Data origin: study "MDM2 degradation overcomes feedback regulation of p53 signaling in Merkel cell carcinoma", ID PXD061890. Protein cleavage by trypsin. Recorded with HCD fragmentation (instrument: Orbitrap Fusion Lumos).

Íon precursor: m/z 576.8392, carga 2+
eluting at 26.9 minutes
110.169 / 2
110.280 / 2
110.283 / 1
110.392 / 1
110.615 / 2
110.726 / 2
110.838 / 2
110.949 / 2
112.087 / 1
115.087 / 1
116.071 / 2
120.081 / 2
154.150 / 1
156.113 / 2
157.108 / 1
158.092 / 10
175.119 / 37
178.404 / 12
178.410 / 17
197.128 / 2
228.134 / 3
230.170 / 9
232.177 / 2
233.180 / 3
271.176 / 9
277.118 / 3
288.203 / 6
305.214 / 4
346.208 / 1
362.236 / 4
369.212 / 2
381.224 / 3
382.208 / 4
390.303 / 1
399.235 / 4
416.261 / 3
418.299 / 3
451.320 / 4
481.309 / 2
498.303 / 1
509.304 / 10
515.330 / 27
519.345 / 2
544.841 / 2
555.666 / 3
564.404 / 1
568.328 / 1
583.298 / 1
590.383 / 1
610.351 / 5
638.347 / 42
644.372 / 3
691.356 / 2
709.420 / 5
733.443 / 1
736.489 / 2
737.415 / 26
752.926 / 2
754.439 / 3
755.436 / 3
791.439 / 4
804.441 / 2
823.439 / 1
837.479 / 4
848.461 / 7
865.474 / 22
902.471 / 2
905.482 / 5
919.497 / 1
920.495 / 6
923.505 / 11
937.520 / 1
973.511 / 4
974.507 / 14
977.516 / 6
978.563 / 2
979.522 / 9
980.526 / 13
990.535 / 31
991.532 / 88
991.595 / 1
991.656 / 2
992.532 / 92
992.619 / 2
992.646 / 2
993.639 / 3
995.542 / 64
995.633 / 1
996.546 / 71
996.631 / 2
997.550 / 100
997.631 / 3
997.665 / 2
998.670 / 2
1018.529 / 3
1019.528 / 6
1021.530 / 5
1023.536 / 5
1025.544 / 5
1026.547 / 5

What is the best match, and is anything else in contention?
[+304.2071]-GFEVQLR
ID confidence: firm
Not ruled out: none

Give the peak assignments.
112.087: R-NH3 immonium
120.081: F immonium
157.108: y1-H2O
158.092: y1-NH3
175.119: y1
271.176: y2-NH3
288.203: y2
305.214: cleaved tag
362.236: b1
399.235: y3-NH3
416.261: y3
481.309: a2
498.303: y4-NH3
509.304: b2
515.330: y4
568.328: precursor-NH3++
610.351: a3
638.347: b3
644.372: y5
709.420: a4
737.415: b4
791.439: y6
837.479: a5
865.474: b5
978.563: b6

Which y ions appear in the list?
y1, y2, y3, y4, y5 and y6.